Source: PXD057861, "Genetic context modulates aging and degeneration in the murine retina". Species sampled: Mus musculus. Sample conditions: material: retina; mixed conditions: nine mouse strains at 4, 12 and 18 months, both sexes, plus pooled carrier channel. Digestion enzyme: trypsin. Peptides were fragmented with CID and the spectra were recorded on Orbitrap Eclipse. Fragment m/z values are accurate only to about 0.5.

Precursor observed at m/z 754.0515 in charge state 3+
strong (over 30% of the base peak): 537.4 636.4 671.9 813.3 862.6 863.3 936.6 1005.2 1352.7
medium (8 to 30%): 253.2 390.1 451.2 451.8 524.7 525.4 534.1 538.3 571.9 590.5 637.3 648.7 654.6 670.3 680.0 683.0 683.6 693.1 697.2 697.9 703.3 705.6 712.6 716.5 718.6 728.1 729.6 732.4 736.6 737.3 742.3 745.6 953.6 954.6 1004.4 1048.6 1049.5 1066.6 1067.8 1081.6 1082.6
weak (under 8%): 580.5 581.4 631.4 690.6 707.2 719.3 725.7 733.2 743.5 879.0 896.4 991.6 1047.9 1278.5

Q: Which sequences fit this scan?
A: (tmtpro)-LSDQC(cam)TGLQGFLVFHSF
Probability correct: 99%

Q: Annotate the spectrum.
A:
  813.3 b12^2+
  636.4 y5
  862.6 b13^2+
  1352.7 y12
  537.4 y4
  1004.4 b15^2+
  953.6 y8
  683.0 b10^2+
  590.5 b8^2+
  654.6 b9^2+
  1066.6 b7
  1081.6 y9
  390.1 y3
  637.3 y5 iso1
  538.3 y4 iso1
  253.2 y2
  1067.8 b7 iso1
  1047.9 b16^2+
  991.6 b6-H2O
  896.4 y7

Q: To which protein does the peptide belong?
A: Tubulin alpha-4A chain (Tuba4a, P68368), residues 125 to 141.